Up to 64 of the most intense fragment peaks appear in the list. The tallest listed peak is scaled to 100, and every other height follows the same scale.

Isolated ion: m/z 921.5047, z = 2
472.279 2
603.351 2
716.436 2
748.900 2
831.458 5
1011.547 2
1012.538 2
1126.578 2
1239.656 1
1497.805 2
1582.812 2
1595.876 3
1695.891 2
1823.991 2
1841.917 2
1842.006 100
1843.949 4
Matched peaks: y4 = 472.279, y9 = 1011.547, y10 = 1126.578, y11 = 1239.656, y13^2 = 748.900, y14 = 1595.876, b5 = 603.351, b6 = 716.436, b7 = 831.458, b14 = 1582.812, b15 = 1695.891, prec = 1842.006
Sequence: VFVKELDPNEKAPDIK
Assignment confidence: 99%
PTMs: none | Molecular formula: C84H136N20O26 | Calculated mass: 1840.9935 Da | Precursor mass error: +0.8 ppm | Bond coverage: 8 of 15 | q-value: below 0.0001 | From protein: Lipoprotein (D1632_13195, A0A3M7L8L6) | Residues: 322-337 | Protein's organism: Chryseobacterium nematophagum | Order not shown by the fragments: V1-F2, K4-E5, P8-A12, P13-D14

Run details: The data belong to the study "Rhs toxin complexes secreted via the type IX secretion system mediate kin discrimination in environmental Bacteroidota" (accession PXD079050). The biological material was derived from Chryseobacterium nematophagum. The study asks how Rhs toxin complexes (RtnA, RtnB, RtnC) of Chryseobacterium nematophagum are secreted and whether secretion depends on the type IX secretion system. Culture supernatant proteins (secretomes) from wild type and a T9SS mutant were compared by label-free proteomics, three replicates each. Sample conditions: material: culture supernatant (secreted proteins); genotype: wild type; time: overnight culture; extract: TCA precipitation. The sample was digested using trypsin. Mass spectrometer: timsTOF HT.